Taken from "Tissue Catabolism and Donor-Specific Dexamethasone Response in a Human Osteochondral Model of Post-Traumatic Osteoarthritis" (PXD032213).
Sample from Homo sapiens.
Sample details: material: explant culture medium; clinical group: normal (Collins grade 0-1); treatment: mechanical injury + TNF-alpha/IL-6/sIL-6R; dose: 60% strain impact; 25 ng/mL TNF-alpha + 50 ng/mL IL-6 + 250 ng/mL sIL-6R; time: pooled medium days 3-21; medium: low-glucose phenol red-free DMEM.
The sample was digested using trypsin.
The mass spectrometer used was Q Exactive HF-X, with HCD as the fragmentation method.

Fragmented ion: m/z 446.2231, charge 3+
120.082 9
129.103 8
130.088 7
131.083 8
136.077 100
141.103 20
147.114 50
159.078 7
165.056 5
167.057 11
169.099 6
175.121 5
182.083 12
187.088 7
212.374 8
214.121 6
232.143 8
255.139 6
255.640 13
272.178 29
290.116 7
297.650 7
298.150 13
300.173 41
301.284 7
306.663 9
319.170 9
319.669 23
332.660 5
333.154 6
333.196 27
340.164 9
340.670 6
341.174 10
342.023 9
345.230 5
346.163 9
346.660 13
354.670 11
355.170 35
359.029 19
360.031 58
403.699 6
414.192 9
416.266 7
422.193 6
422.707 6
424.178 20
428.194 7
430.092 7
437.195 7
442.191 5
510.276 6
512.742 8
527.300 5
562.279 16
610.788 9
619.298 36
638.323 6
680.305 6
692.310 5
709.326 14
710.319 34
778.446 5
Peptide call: VNVDEVGGEALGR plus a sodium ion in place of a proton (+21.982 Da), site not determined
Probability correct: 0.40
Close rivals: another sequence or form - 0.60
Interpreted peaks: 619.30: y12²⁺ | 562.28: y11²⁺ | 341.17: y7²⁺ | 610.79: y12-NH3²⁺ | 512.74: y10²⁺ | 232.14: y2 | 416.27: y4 | 638.32: b6-H2O | 214.12: b2 | 345.23: y3 | 332.66: y7-NH3²⁺ | 175.12: y1